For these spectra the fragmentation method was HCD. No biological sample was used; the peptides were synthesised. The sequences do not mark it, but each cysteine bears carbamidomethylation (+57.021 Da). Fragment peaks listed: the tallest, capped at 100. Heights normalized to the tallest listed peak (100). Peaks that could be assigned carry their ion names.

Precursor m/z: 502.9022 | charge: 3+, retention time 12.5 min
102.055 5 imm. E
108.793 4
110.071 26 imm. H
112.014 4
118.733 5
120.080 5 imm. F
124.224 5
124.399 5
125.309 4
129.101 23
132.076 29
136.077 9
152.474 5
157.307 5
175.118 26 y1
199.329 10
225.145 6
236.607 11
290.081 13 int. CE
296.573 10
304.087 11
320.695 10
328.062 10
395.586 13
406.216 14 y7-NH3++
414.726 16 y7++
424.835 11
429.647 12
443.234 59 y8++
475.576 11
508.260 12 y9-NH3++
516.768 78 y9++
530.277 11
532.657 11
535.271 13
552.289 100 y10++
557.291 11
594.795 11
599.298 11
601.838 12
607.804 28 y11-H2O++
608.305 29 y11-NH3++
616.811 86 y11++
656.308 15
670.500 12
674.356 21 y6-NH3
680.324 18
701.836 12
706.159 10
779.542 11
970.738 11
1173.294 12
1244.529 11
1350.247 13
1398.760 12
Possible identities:
* NCEAFGHTARSTR [99%]
Mods: only the fixed ones; Formula: C60H95N23O21S; Calculated mass: 1505.6794 Da; Mass error: +3.6 ppm; Observed mass: 1505.685 Da; Residues the ladder does not order: N1-C2, H7-T12